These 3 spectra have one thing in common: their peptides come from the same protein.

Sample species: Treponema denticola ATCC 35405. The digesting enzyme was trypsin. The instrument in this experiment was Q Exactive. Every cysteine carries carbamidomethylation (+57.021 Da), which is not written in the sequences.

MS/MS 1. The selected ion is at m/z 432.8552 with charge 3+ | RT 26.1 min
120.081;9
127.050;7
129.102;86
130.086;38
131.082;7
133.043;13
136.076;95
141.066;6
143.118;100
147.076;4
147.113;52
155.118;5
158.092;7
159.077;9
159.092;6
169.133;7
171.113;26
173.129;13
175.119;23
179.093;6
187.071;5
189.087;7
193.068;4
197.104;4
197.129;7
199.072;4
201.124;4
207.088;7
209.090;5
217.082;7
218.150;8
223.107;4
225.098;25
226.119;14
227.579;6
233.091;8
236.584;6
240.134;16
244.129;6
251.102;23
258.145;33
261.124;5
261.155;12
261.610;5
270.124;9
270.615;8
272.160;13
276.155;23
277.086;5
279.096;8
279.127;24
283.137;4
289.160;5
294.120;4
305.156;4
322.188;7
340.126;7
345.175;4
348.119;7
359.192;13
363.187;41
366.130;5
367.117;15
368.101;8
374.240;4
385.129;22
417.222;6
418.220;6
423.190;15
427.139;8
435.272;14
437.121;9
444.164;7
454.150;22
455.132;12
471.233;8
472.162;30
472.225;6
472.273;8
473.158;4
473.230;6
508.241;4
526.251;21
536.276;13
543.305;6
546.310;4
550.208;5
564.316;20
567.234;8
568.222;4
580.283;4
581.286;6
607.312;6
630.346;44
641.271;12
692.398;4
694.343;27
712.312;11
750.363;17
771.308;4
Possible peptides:
1. CSHSIADYSEK (0.99)
Annotated peaks:
ion	m/z
y_1-H2O	129.102
y_1-NH3	130.086
a_1	133.043
Imm-Y	136.076
y_1	147.113
b_3++	193.068
b_4-H2O++	227.579
b_4++	236.584
y_2-H2O	258.145
internal-SIA	272.160
y_2	276.155
y_3-H2O	345.175
internal-DYS-H2O	348.119
y_3	363.187
internal-DYS	366.130
b_3-H2O	367.117
b_3	385.129
a_4	444.164
b_4-H2O	454.150
b_4	472.162
y_4-H2O	508.241
y_4	526.251
b_5-H2O	567.234
y_5	641.271
y_6	712.312
b_7	771.308

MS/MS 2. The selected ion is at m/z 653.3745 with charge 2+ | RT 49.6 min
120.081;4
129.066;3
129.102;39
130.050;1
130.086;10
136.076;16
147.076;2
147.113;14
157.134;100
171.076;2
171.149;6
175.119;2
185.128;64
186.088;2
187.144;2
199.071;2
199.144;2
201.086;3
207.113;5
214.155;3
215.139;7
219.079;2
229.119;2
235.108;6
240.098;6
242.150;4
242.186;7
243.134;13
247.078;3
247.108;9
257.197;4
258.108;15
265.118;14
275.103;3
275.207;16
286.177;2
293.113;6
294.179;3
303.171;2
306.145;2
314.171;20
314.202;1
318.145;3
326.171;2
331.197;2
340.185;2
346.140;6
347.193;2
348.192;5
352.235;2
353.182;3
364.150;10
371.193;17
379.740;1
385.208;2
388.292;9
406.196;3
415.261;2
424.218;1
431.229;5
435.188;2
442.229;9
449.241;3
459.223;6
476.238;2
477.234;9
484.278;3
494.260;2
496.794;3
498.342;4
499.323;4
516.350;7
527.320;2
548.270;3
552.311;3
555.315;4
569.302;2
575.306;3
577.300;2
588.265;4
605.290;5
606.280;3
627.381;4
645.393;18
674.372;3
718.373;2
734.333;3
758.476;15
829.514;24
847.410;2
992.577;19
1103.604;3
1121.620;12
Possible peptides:
1. ALEYAIEQIKK (0.99)
Annotated peaks:
ion	m/z
y_1-H2O	129.102
y_1-NH3	130.086
Imm-Y	136.076
y_1	147.113
a_2	157.134
b_2	185.128
internal-YA-CO	207.113
internal-QI-CO	214.155
internal-LE-CO	215.139
internal-YA	235.108
internal-EQ-H2O	240.098
internal-QI	242.150
internal-IK	242.186
internal-LE	243.134
y_2-H2O	257.197
internal-EQ	258.108
internal-EY-CO	265.118
internal-EY-H2O	275.103
y_2	275.207
a_3	286.177
internal-EY	293.113
b_3	314.171
internal-EYA-H2O	346.140
internal-YAI	348.192
internal-IEQ-H2O	353.182
internal-EYA	364.150
internal-IEQ	371.193
y_6++	379.740
y_3	388.292
internal-LEY	406.196
y_7++	415.261
internal-AIEQ	442.229
a_4	449.241
b_4-H2O	459.223
b_4	477.234
internal-IEQI	484.278
y_8++	496.794
y_4-H2O	498.342
y_4-NH3	499.323
y_4	516.350
b_5	548.270
y_9-H2O++	552.311
y_5-H2O	627.381
y_5	645.393
y_6	758.476
y_7	829.514
y_8	992.577
y_9-H2O	1103.604
y_9	1121.620

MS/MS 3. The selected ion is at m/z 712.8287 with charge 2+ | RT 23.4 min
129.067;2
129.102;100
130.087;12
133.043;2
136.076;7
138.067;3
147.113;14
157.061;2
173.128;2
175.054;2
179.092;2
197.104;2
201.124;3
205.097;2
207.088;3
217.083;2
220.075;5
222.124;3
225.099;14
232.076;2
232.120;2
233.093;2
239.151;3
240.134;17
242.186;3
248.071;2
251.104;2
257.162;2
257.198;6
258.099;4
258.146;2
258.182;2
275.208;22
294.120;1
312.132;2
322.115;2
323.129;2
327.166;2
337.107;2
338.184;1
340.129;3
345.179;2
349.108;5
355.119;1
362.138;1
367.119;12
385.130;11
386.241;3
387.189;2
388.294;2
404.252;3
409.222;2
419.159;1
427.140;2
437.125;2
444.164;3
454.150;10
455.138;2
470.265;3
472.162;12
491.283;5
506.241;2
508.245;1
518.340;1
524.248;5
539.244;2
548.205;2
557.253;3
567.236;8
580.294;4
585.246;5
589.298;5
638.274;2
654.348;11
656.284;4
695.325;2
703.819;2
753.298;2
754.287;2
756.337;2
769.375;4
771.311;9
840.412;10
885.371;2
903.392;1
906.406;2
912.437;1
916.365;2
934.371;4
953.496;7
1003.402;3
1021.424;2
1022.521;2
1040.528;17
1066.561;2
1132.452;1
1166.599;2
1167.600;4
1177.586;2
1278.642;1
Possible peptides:
1. CSHSIADYSEKK (0.99)
Annotated peaks:
ion	m/z
y_1-H2O	129.102
y_1-NH3	130.087
a_1	133.043
Imm-Y	136.076
y_1	147.113
internal-SI-CO	173.128
internal-SH-CO	197.104
internal-SI	201.124
internal-SH-H2O	207.088
internal-SE	217.083
a_2	220.075
internal-SH	225.099
internal-YS-H2O	233.093
internal-EK-H2O	240.134
b_2	248.071
internal-YS	251.104
y_2-H2O	257.198
internal-EK	258.146
y_2-NH3	258.182
y_2	275.208
internal-SHS-H2O	294.120
internal-SHS	312.132
internal-SEK-H2O	327.166
internal-HSI	338.184
internal-SEK	345.179
b_3-H2O	367.119
b_3	385.130
y_3-H2O	386.241
internal-SIAD	387.189
y_3	404.252
internal-HSIA	409.222
a_4	444.164
b_4-H2O	454.150
b_4	472.162
y_4	491.283
a_5	557.253
b_5-H2O	567.236
y_10-H2O++	580.294
b_5	585.246
y_10++	589.298
b_6-H2O	638.274
y_5	654.348
b_6	656.284
precursor-H2O++	703.819
b_7-H2O	753.298
y_6	769.375
b_7	771.311
y_7	840.412
b_8-H2O	916.365
b_8	934.371
y_8	953.496
b_9-H2O	1003.402
y_9-H2O	1022.521
y_9	1040.528
y_10	1177.586

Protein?
Malate dehydrogenase (TDE_2446, Q73JN6).

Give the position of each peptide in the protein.
CSHSIADYSEK (389-399), CSHSIADYSEKK (389-400), ALEYAIEQIKK (478-488).

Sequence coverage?
23 of 491 residues; coverage 5%.